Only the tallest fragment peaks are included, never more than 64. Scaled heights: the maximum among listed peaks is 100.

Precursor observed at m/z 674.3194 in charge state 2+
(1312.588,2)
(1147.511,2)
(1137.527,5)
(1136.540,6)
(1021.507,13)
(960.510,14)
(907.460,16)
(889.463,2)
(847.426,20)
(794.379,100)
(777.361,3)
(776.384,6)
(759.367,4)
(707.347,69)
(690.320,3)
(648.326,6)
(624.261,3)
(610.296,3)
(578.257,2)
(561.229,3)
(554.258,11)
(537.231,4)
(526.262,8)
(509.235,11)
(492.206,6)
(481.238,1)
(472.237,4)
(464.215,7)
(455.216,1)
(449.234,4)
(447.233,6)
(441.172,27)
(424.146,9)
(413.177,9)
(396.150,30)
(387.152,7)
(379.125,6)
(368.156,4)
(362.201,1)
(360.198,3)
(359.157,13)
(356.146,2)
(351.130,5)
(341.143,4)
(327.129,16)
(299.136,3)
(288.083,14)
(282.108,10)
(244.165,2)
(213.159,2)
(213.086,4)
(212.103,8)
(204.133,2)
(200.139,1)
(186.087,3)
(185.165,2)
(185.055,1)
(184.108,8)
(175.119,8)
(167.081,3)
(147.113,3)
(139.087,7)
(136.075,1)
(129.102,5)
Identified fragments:
y1	175.119
y3	360.198
y4	447.233
y5	610.296
y6	707.347
y7	794.379
y8	907.460
y9	1021.507
y10	1136.540
b2	212.103
b3	327.129
b4	441.172
b5	554.258
y6-NH3	690.320
y7-NH3	777.361
y8-H2O	889.463
b4-NH3	424.146
b5-NH3	537.231
b6-NH3	624.261
a2	184.108
a3	299.136
a4	413.177
a5	526.262
int(GQ)	186.087
int(PD)	213.086
immonium Y	136.075
Possible identities:
#1 [Carbamidomethyl]-GPDNISPYSGQR (prob. 0.70)
Measured neutral mass: 1346.624 Da

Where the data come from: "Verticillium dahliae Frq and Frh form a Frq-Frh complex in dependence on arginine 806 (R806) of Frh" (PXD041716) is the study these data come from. Sample from Verticillium dahliae JR2. The study tests whether the clock proteins Frq and Frh of the plant pathogenic fungus Verticillium dahliae form a complex, and whether this depends on arginine 806 of Frh. GFP pull-downs from strains expressing Frh-GFP or Frh(R806H)-GFP were compared with a wild-type control carrying free GFP, in three biological replicates. Experimental condition: strain: JR2; material: mycelium; medium: simulated xylem medium; time: 2 days; extract: GFP pull-down eluate. The protease used was trypsin. Measured on Q Exactive HF. Fragment peaks have been charge-reduced to 1+ wherever their charge could be determined.